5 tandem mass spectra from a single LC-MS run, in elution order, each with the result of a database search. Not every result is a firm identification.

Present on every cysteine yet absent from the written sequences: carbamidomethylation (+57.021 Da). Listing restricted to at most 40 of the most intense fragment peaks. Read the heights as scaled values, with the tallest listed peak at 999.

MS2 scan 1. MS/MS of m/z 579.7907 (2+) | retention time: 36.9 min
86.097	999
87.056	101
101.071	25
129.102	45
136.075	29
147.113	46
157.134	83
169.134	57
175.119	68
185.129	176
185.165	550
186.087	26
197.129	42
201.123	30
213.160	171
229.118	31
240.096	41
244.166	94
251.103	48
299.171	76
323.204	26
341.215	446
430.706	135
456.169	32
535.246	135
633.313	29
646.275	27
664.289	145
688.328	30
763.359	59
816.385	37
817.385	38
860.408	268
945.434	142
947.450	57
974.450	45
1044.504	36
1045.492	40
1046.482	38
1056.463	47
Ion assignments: 86.097 Imm-L/I; 101.071 Imm-Q; 129.102 y1-H2O; 147.113 y1; 185.165 a2; 201.123 internal VE-CO; 213.160 b2; 229.118 internal VE; 244.166 y2; 341.215 y3; 688.328 y6; 816.385 y7; 817.385 y7 M+1; 945.434 y8; 1044.504 y9
Call: IVEQDTMPPK at M+1 [90%]
Formula: C50H84N12O17S; Cleavages seen: 7 of 9

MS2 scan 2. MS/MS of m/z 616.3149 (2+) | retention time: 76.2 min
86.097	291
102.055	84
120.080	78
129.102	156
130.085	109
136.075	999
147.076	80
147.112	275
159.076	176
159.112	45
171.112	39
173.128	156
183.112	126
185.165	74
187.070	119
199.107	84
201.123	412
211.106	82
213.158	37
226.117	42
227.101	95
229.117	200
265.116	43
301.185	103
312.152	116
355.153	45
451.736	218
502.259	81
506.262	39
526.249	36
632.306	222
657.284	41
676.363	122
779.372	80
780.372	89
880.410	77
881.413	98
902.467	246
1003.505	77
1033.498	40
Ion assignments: 86.097 Imm-L/I; 102.055 a1; 129.102 y1-H2O; 130.085 y1-NH3; 147.112 y1; 159.076 internal EG-CO; 171.112 internal GL; 187.070 internal EG; 199.107 internal TP; 201.123 a2; 211.106 b2-H2O; 227.101 internal PE; 229.117 b2; 312.152 b3-H2O; 451.736 y8²⁺; 502.259 y9²⁺; 506.262 y4; 526.249 internal PEGLQ[Deamidated]; 676.363 y6; 902.467 y8; 1003.505 y9
Call: EVTPEGLQ[Deamidated]MVK [99%]
Formula: C53H90N12O19S; Cleavages seen: 5 of 10

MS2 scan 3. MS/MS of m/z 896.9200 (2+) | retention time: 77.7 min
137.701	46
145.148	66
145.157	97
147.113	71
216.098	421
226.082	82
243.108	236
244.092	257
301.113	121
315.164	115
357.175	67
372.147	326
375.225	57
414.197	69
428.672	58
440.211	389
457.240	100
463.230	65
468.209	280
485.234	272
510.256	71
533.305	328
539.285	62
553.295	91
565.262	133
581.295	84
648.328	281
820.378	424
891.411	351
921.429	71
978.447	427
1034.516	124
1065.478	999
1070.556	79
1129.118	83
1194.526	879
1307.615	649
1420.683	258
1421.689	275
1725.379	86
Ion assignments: 216.098 internal SAG; 226.082 b3-NH3; 243.108 b3; 244.092 internal NE; 301.113 internal GNE; 357.175 internal NEL; 372.147 b4; 414.197 internal GNEL; 457.240 a5; 468.209 b5-NH3; 485.234 b5; 533.305 y5; 581.295 b6-NH3; 648.328 y6; 820.378 y8; 891.411 y9; 978.447 y10; 1065.478 y11; 1194.526 y12; 1307.615 y13; 1420.683 y14; 1421.689 y14 M+1
Call: AGNELLESSAGDDASSLR at M+1 [90%]
Formula: C71H118N22O32; Cleavages seen: 10 of 17

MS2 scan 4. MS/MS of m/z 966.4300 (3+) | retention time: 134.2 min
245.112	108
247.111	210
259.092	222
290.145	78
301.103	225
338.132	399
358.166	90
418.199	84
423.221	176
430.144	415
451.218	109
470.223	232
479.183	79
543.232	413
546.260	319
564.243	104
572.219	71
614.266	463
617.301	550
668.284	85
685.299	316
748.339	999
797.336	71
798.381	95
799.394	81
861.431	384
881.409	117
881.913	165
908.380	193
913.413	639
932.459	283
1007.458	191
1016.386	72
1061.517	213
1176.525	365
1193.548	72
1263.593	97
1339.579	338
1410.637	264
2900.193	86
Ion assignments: 290.145 y2; 338.132 b3-NH3; 418.199 y3; 451.218 b4-NH3; 470.223 internal PLGSD; 546.260 y4; 617.301 y5; 748.339 y6; 797.336 b8-NH3; 861.431 y7; 932.459 y8; 1061.517 y9; 1176.525 y10; 1339.579 y11; 1410.637 y12
Call: QEPLGSDSEGVNCLAYDEAIMAQQDR at M+1 [45%] / Q[Deamidated]EPLGSDSEGVNCLAYDEAIMAQQDR [40%]
Either deamidation, or the instrument picked a heavier isotope.

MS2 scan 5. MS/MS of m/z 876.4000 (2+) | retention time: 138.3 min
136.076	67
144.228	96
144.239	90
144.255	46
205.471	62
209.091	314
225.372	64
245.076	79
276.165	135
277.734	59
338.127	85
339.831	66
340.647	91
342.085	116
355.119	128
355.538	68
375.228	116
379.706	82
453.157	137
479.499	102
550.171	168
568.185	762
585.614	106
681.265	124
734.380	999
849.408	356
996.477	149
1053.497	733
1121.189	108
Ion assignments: 209.091 b2-NH3; 245.076 internal ED; 276.165 y2; 453.157 b4-NH3; 568.185 b5-NH3; 681.265 b6-NH3; 734.380 y6; 849.408 y7; 996.477 y8; 1053.497 y9
Call: QPEDDLGFDPFDVTR at M+1 [90%]
Formula: C77H111N19O28; Cleavages seen: 5 of 14

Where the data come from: This one is from Homo sapiens. Conditions of this sample: material: cord blood-derived erythroid cells; method: label-free, Q Exactive. Peptides were produced with trypsin as the protease. Ions fragmented via HCD.